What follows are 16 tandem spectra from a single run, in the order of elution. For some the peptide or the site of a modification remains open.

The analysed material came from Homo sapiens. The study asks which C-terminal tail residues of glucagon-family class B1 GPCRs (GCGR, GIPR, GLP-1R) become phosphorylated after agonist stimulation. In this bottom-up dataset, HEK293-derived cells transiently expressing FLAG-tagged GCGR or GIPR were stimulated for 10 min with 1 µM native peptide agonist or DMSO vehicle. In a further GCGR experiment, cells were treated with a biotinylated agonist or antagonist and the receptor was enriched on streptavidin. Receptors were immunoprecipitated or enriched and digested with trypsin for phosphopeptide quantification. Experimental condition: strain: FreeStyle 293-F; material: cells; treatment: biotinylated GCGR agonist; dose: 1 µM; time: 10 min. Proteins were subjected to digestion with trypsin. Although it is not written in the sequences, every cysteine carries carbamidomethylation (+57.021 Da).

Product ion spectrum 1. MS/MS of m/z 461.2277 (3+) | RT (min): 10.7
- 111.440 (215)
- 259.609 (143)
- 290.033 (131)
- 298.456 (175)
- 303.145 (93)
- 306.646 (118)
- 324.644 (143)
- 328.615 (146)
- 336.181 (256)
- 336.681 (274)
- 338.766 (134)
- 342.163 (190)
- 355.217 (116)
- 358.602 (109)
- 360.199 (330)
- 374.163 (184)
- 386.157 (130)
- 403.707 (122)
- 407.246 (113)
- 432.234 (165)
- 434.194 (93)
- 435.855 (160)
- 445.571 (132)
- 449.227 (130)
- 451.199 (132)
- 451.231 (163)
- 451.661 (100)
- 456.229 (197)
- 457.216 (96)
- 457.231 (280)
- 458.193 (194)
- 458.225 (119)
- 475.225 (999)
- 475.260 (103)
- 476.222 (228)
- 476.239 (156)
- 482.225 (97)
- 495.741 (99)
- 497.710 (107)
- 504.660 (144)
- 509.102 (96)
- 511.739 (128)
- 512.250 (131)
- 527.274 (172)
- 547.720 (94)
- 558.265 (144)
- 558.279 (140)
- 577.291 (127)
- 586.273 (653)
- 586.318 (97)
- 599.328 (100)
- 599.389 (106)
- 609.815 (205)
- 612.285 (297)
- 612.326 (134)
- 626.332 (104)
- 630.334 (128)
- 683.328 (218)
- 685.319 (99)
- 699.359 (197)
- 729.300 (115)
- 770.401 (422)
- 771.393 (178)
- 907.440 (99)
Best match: YRHEIAHDGQR
Reliability: 99%
Peak annotations: [(475.23, "y4"), (586.27, "b4"), (770.40, "b6"), (360.20, "y3"), (612.29, "y5"), (457.23, "b3"), (683.33, "y6"), (609.82, "y10(2+)"), (699.36, "b5"), (458.19, "y4-17"), (342.16, "y6(2+)"), (451.23, "internal HEIA"), (558.28, "a4"), (511.74, "b8(2+)"), (306.65, "y5(2+)"), (457.22, "y4-18"), (303.15, "b2-17")]

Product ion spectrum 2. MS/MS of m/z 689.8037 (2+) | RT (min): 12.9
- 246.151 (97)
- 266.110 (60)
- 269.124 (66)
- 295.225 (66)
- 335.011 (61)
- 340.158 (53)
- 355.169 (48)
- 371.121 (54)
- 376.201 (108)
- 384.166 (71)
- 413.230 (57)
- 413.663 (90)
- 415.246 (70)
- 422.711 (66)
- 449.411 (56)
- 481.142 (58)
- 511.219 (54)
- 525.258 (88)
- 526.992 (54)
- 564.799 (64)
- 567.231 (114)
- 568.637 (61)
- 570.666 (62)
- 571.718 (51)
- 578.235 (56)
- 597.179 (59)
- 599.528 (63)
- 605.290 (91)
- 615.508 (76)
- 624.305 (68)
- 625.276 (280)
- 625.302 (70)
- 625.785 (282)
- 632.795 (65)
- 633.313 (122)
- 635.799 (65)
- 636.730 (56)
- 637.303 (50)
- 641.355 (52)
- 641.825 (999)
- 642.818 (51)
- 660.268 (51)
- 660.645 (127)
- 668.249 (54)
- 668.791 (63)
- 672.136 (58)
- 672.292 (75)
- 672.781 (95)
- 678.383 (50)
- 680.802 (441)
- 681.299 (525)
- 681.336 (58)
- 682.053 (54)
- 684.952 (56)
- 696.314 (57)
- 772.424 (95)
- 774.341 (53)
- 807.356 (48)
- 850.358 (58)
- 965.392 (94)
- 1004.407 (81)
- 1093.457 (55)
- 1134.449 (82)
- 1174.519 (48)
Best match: CTPAAAMADVSER
Reliability: 60%
Not ruled out: anything else, probability 40%
Peak annotations: [(681.30, "precursor-17(2+)"), (680.80, "precursor-18(2+)"), (605.29, "y5"), (774.34, "b8"), (807.36, "y7")]

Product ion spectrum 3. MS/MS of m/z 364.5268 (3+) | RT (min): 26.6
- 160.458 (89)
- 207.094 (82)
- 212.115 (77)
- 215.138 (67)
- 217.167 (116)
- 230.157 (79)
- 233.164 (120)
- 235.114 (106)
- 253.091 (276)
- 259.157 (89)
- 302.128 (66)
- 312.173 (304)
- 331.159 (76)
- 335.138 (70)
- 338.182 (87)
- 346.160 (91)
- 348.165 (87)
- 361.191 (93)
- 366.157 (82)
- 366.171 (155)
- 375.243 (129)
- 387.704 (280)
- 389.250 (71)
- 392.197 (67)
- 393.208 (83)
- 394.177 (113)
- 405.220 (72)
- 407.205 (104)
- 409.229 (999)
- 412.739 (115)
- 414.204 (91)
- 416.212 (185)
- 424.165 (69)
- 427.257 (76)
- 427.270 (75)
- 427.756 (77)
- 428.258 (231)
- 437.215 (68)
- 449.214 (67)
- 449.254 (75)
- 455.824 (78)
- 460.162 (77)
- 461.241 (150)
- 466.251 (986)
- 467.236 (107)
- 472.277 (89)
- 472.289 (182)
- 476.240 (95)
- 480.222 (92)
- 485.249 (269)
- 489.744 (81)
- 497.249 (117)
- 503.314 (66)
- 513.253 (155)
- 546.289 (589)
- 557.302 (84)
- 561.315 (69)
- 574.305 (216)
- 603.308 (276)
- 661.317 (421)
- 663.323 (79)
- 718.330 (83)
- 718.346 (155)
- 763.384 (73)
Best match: GIFLGDQWR
Reliability: 90%
Peak annotations: [(546.29, "precursor(2+)"), (661.32, "y5"), (387.70, "y6(2+)"), (603.31, "b6"), (461.24, "y7(2+)"), (331.16, "y5(2+)")]

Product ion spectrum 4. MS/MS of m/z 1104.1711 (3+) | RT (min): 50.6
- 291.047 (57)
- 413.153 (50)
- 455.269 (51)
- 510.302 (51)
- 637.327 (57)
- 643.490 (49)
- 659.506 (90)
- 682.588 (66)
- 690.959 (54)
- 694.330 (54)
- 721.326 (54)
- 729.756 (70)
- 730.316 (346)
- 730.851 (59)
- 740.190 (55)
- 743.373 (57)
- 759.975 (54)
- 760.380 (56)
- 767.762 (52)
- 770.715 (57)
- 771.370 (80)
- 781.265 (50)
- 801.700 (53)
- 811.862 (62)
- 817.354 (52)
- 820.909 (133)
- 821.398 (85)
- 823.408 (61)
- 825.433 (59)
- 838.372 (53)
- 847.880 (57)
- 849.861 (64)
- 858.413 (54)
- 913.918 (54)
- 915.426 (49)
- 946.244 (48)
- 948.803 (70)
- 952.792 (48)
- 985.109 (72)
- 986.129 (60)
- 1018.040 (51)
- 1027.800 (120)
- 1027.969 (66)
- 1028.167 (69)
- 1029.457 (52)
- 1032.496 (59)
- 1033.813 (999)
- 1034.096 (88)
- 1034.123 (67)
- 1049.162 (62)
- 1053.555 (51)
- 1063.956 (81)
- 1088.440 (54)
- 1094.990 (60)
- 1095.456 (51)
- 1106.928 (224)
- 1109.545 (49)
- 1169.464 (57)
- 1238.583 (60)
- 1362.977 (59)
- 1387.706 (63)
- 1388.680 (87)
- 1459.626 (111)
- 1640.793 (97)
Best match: FPPLGGGGGIGYEANPGVPPATM[Oxidation]SGSMMGSDMVR
Reliability: 20%
Not ruled out: FPPLGGGGGIGYEANPGVPPATMSGSMM[Oxidation]GSDMVR, probability 15%; FPPLGGGGGIGYEANPGVPPATMSGSM[Oxidation]MGSDMVR, probability 10%; FPPLGGGGGIGYEANPGVPPATMSGSMMGSDM[Oxidation]VR, probability 10%; anything else, probability 45%
Positional isomers that this scan does not fully resolve.
Peak annotations for the leading candidate: [(1640.79, "b18"), (455.27, "b4")]

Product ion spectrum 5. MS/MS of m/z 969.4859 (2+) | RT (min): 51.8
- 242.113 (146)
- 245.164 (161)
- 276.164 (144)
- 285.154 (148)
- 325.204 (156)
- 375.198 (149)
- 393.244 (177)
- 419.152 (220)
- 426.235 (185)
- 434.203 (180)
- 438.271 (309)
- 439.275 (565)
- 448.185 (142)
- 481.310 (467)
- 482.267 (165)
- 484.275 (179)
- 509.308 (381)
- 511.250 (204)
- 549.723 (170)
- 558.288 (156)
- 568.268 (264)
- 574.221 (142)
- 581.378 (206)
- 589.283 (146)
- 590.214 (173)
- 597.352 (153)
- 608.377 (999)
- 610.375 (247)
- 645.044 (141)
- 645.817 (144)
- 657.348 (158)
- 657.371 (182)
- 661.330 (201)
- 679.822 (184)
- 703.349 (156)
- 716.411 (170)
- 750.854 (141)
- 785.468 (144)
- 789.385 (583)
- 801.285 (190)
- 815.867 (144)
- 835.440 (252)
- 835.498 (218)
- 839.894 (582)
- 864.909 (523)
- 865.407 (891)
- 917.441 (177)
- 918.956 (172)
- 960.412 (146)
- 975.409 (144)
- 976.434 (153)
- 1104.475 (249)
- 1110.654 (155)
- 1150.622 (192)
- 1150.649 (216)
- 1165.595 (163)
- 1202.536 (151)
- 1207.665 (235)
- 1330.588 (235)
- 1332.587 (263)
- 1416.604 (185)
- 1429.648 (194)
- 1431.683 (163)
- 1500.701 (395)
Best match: GGPIIAVQVENEYGSYNK
Reliability: 90%
Peak annotations: [(608.38, "b7"), (481.31, "a6"), (1500.70, "y13"), (509.31, "b6"), (438.27, "b5"), (568.27, "y5"), (1330.59, "y11"), (835.50, "b9"), (511.25, "y4"), (1429.65, "y12"), (1202.54, "y10"), (750.85, "y13(2+)")]

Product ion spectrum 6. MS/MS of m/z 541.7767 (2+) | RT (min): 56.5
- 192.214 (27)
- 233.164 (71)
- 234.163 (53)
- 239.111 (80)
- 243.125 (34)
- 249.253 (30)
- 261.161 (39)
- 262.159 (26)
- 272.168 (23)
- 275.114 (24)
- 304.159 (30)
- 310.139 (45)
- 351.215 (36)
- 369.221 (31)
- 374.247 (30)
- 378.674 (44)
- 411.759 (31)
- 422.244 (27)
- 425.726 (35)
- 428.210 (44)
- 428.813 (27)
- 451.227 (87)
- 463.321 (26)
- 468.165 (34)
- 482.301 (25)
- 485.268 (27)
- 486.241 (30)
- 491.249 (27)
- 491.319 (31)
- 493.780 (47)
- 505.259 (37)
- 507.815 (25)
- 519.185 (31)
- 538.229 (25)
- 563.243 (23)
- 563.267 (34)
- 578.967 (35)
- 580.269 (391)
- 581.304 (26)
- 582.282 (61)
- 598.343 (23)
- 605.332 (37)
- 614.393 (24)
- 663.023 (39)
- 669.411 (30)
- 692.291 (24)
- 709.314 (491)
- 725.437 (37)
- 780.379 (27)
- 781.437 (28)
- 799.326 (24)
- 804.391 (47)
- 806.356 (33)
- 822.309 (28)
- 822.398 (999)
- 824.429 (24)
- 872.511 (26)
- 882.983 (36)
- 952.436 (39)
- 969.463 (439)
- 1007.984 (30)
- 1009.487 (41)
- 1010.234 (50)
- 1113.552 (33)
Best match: LFLEEFER
Reliability: 99%
Peak annotations: [(822.40, "y6"), (709.31, "y5"), (969.46, "y7"), (580.27, "y4"), (451.23, "y3"), (233.16, "a2"), (804.39, "y6-18"), (261.16, "b2"), (952.44, "y7-17"), (304.16, "y2"), (374.25, "b3"), (485.27, "b4-18"), (692.29, "y5-17"), (563.24, "y4-17")]

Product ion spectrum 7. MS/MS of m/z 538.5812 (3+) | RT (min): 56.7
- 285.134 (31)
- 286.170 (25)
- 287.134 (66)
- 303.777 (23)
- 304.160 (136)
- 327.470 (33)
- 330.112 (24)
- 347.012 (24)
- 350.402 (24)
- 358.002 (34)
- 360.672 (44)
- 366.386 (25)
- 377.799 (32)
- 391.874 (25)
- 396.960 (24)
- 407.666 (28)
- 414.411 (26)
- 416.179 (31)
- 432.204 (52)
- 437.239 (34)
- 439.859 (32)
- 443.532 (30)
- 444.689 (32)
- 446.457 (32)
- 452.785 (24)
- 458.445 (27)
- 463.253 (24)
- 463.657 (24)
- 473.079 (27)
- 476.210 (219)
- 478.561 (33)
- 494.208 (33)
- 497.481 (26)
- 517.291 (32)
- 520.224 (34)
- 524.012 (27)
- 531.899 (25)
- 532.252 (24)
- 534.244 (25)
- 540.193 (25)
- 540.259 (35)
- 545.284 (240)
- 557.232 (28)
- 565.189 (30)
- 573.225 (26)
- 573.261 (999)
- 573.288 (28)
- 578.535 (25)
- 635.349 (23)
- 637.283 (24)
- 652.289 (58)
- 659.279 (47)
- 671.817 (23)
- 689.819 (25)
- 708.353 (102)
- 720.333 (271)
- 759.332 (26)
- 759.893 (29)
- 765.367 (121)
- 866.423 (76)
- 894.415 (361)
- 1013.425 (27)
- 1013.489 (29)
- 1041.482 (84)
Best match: HFFLYGEFPGDER
Reliability: 99%
Peak annotations: [(573.26, "y5"), (894.42, "b7"), (720.33, "y6"), (545.28, "b4"), (476.21, "y4"), (304.16, "y2"), (765.37, "b6"), (708.35, "b5"), (1041.48, "b8"), (866.42, "a7"), (287.13, "y5(2+)"), (432.20, "b3"), (360.67, "y6(2+)"), (444.69, "y8-18(2+)"), (517.29, "a4"), (416.18, "y7-18(2+)"), (285.13, "b2"), (1013.49, "a8")]

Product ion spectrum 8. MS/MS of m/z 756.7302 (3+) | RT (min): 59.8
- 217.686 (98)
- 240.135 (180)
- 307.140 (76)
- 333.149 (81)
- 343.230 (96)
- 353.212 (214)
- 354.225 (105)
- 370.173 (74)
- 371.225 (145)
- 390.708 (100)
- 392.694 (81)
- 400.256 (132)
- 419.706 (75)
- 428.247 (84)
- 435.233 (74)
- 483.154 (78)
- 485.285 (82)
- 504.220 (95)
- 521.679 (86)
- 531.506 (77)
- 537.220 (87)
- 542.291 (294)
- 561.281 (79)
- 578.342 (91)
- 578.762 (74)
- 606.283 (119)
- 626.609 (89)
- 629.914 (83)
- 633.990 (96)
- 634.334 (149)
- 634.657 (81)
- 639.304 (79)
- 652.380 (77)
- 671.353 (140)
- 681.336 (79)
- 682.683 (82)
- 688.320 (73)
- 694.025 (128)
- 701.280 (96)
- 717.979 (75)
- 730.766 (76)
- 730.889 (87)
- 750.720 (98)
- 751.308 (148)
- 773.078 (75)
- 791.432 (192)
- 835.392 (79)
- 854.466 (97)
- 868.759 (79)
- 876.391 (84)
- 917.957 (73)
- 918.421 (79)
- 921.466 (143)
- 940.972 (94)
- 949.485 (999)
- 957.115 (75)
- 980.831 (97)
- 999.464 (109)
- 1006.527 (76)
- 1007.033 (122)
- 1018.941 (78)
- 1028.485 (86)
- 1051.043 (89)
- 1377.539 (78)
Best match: GLSLGGSDGGASILDLHSGALSVGK
Reliability: 60%
Not ruled out: anything else, probability 40%
Peak annotations: [(949.49, "y21(2+)"), (542.29, "y11(2+)"), (353.21, "b4-18"), (791.43, "y17(2+)"), (240.14, "b3-18"), (371.23, "b4"), (400.26, "a5"), (750.72, "precursor-18(3+)"), (343.23, "a4"), (940.97, "y21-17(2+)"), (428.25, "b5")]

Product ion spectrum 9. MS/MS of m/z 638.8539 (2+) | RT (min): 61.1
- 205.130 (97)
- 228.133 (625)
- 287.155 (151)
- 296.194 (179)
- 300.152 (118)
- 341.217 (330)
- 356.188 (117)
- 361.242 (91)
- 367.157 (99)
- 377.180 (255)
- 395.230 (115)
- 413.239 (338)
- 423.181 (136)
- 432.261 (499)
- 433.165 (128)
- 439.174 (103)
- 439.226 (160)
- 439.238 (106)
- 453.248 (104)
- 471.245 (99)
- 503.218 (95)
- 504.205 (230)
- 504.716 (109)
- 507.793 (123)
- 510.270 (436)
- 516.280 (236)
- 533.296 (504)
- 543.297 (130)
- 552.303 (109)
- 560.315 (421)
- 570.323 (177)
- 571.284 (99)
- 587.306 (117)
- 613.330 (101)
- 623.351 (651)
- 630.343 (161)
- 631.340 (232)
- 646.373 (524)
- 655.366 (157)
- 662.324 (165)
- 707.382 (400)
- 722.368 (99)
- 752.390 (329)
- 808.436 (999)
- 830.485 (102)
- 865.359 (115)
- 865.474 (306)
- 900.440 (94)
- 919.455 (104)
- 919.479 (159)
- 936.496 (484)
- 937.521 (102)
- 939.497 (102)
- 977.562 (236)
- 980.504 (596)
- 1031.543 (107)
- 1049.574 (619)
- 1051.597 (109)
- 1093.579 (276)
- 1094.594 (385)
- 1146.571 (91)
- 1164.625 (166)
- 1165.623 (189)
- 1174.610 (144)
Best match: LNLQTFQWVK
Reliability: 99%
Peak annotations: [(808.44, "y6"), (228.13, "b2"), (1049.57, "y8"), (432.26, "y3"), (936.50, "y7"), (560.32, "y4"), (707.38, "y5"), (341.22, "b3"), (377.18, "internal QTF"), (516.28, "y8-18(2+)"), (570.32, "b5"), (630.34, "precursor-17(2+)"), (919.48, "y7-17"), (543.30, "y4-17"), (552.30, "b5-18"), (1031.54, "b8")]
Probably co-isolated: LALDIEIATYR, 2+, precursor 639.36. Ions: b4 413.24, y3 439.23, y4 510.27, y5 623.35, b6 655.37, y6 752.39, y7 865.47, y8 980.50, y9 1093.58, y10 1164.63

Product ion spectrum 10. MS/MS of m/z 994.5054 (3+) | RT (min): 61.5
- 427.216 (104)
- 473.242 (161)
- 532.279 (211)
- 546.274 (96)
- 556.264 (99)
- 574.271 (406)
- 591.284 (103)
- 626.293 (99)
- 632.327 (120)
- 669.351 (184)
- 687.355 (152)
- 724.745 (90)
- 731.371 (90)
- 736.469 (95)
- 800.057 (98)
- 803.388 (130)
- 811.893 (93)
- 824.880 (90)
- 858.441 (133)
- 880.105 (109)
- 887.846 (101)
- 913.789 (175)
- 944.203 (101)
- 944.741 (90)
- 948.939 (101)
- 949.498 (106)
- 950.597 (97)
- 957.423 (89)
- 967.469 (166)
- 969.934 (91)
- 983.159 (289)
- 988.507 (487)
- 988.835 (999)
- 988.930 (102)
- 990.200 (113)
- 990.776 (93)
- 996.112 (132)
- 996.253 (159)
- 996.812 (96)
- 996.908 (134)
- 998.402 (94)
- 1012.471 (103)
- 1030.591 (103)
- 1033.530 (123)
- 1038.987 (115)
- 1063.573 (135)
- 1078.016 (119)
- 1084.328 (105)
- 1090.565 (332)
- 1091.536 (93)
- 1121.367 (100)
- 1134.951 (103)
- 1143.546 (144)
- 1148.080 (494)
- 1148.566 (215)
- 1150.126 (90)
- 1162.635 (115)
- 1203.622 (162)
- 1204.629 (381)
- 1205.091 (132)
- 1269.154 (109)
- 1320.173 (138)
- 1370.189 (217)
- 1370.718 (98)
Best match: ELTTEIDNNIEQISSYKSEITELRR
Reliability: 90%
Peak annotations: [(988.84, "precursor-17(3+)"), (1148.08, "y19(2+)"), (988.51, "precursor-18(3+)"), (574.27, "b5"), (1204.63, "y20(2+)"), (1090.57, "y18(2+)"), (1370.19, "y23(2+)"), (669.35, "b6-18"), (687.36, "b6"), (1143.55, "b10"), (1205.09, "b21(2+)"), (1033.53, "y17(2+)"), (1269.15, "y21(2+)"), (427.22, "b4-18"), (1012.47, "b9-18"), (556.26, "b5-18"), (546.27, "a5")]

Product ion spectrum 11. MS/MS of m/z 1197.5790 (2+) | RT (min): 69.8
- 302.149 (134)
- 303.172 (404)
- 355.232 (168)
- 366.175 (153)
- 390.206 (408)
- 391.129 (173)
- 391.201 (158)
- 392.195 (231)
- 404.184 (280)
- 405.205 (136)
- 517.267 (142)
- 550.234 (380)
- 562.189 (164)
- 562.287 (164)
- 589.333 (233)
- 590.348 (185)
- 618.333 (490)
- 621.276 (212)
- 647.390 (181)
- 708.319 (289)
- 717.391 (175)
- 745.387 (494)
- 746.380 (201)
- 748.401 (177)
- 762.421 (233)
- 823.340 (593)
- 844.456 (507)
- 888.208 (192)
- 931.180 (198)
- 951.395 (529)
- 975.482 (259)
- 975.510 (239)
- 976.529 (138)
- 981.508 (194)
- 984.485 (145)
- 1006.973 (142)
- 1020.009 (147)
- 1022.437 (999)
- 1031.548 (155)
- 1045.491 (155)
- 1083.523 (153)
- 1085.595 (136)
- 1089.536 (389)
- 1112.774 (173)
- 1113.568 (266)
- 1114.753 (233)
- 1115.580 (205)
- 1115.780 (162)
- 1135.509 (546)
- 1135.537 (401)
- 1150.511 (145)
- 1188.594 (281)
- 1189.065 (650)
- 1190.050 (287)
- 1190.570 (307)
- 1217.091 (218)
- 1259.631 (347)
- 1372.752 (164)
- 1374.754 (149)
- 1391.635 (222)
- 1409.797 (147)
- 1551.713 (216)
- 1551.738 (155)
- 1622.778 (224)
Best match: VEQLFQVMNGILAQDSACSQR
Reliability: 99%
Peak annotations: [(1022.44, "y9"), (1189.07, "precursor-17(2+)"), (823.34, "y7"), (1135.51, "y10"), (951.40, "y8"), (844.46, "b7"), (745.39, "b6"), (390.21, "y3"), (303.17, "y2"), (1089.54, "b9"), (550.23, "y4"), (1259.63, "b11"), (708.32, "y6"), (1188.59, "precursor-18(2+)"), (975.51, "b8"), (621.28, "y5"), (717.39, "a6"), (355.23, "internal GILA"), (1372.75, "b12"), (1083.52, "y19(2+)")]

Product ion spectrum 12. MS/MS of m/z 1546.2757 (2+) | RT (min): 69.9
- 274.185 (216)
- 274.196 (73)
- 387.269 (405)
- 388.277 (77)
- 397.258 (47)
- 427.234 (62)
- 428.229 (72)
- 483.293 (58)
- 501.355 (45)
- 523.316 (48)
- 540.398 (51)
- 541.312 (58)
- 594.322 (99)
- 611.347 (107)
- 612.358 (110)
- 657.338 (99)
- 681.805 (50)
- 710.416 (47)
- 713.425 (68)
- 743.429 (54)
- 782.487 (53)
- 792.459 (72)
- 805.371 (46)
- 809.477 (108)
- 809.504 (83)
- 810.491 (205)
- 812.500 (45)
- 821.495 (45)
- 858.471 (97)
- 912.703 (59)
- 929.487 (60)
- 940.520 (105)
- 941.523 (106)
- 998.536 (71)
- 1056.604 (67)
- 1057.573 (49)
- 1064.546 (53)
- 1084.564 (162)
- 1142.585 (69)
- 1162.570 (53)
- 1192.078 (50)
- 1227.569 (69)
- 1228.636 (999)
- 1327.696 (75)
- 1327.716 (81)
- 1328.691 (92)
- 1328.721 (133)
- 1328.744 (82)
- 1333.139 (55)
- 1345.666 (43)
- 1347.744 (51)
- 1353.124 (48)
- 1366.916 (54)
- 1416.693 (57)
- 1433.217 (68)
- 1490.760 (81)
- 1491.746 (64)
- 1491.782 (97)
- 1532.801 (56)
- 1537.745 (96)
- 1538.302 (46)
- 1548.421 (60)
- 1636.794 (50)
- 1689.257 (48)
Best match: NIAQIAVVMGSCTAGGAYVPAMADENIIVR
Reliability: 99%
Peak annotations: [(1228.64, "y11"), (387.27, "y3"), (274.19, "y2"), (1084.56, "b11"), (809.48, "b8"), (611.35, "b6"), (941.52, "b9 13C"), (940.52, "b9"), (594.32, "b6-17"), (858.47, "y7"), (1537.75, "precursor-17(2+)"), (1328.69, "y12 13C"), (1490.76, "y13"), (1327.70, "y12"), (792.46, "b8-17"), (1227.57, "b12-17"), (427.23, "b4"), (929.49, "y8"), (1416.69, "b14"), (1333.14, "y26(2+)"), (743.43, "y6"), (710.42, "b7"), (1345.67, "b13")]

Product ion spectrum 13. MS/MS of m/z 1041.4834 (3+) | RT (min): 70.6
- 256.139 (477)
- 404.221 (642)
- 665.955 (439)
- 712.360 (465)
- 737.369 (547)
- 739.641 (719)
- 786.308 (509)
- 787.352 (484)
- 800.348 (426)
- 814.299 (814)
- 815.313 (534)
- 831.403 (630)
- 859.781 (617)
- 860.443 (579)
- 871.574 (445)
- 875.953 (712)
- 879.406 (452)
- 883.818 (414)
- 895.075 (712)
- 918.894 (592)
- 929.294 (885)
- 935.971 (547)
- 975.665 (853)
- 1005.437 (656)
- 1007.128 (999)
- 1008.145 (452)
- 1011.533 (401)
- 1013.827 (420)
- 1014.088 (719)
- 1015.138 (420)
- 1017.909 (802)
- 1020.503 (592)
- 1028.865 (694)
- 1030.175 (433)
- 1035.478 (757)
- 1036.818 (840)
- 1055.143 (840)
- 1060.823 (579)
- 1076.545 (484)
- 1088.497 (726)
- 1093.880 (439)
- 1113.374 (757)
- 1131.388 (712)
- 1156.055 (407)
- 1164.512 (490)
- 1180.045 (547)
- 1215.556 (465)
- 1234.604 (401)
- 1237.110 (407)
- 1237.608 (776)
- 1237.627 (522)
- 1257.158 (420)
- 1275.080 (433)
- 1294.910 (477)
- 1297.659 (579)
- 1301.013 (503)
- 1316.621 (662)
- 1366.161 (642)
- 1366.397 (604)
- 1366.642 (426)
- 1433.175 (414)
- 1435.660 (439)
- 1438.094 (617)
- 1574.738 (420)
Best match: DFEVCYPEEPLRDWPEISLLTENDR
Reliability: 90%
Peak annotations: [(814.30, "b6"), (1035.48, "precursor-18(3+)"), (1088.50, "b17(2+)"), (1316.62, "y21(2+)"), (1366.16, "y22(2+)"), (918.89, "b14(2+)"), (860.44, "y7"), (1180.05, "b19-17(2+)"), (786.31, "a6")]

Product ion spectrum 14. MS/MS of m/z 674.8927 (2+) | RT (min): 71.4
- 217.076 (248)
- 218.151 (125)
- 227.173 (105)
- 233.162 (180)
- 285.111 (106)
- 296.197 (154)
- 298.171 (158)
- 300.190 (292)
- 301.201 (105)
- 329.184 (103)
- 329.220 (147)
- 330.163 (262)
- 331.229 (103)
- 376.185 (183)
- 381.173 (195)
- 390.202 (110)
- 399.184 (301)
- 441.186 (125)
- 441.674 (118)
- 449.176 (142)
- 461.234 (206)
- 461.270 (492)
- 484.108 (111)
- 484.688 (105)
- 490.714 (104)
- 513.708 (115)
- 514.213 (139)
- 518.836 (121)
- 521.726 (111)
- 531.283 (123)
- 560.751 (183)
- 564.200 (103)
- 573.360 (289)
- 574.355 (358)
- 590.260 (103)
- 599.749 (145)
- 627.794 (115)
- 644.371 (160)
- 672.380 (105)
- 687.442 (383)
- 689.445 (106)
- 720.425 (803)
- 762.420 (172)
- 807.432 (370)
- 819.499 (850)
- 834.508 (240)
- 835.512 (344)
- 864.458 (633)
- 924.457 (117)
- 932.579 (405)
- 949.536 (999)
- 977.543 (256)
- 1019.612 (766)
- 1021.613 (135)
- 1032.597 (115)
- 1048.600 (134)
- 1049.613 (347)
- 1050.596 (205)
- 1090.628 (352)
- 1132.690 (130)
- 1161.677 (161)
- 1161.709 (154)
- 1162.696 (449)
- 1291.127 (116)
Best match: SEISLVFEIALK
Reliability: 99%
Peak annotations: [(819.50, "y7"), (720.43, "y6"), (1019.61, "y9"), (932.58, "y8"), (399.18, "b4-18"), (300.19, "internal SLV"), (573.36, "y5"), (330.16, "b3"), (461.23, "internal FEIA"), (376.19, "internal VFE"), (1132.69, "y10"), (390.20, "internal FEI"), (331.23, "y3")]

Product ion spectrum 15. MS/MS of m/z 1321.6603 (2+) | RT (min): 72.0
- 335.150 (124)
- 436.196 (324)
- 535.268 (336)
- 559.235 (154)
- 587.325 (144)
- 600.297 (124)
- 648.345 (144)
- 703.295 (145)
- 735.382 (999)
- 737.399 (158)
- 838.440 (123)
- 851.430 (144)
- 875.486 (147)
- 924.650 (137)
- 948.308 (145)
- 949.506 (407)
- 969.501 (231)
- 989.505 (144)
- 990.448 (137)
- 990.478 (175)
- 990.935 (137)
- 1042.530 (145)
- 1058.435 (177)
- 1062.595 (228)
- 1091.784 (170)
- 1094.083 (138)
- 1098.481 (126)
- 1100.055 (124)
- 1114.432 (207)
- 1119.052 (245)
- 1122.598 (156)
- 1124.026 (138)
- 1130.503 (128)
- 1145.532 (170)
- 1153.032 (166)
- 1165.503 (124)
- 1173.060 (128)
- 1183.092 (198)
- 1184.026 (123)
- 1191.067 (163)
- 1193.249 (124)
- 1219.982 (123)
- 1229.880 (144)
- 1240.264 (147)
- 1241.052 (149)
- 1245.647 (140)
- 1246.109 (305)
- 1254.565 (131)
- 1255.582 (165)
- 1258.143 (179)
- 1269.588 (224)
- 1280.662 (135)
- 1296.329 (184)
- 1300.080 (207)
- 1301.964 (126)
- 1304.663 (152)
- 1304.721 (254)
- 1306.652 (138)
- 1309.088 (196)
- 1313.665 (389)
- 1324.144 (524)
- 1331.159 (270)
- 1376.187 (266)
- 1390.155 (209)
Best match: GSGMIAGESSLAYNEIITISLVTCR
Reliability: 90%
Peak annotations: [(735.38, "y6"), (949.51, "y8"), (535.27, "y4"), (436.20, "y3"), (1304.72, "y11"), (1062.60, "y9"), (703.30, "b8"), (648.35, "y5"), (990.45, "b11"), (335.15, "y2")]

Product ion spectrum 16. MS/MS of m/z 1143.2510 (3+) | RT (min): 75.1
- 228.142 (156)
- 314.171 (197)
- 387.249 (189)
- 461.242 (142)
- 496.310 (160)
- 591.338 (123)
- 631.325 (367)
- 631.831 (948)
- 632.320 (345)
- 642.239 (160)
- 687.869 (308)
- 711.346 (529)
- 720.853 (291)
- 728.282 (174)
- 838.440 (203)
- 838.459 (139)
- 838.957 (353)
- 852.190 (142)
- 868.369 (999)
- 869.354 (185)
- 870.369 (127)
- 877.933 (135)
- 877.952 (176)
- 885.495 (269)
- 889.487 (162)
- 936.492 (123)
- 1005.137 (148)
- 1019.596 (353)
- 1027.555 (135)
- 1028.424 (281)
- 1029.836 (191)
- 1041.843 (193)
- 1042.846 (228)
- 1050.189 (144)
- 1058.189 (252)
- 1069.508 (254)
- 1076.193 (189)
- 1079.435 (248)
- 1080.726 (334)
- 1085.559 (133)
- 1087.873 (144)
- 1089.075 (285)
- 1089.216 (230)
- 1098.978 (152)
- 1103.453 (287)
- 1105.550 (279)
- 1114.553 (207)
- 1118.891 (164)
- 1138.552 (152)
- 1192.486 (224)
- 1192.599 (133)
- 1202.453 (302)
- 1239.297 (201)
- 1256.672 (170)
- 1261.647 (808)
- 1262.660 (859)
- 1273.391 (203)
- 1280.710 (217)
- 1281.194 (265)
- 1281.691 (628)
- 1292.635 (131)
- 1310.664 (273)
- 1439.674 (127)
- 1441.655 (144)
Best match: FCDAFNIPLITFVDVPGFLPGTAQEYGGIIR
Reliability: 60%
Not ruled out: anything else, probability 40%
Peak annotations: [(868.37, "b7"), (1262.66, "y12 13C"), (1261.65, "y12"), (631.33, "y12(2+)"), (687.87, "y13(2+)"), (1280.71, "y24(2+)"), (838.44, "y16(2+)"), (1292.64, "b11"), (936.49, "y18-18(2+)")]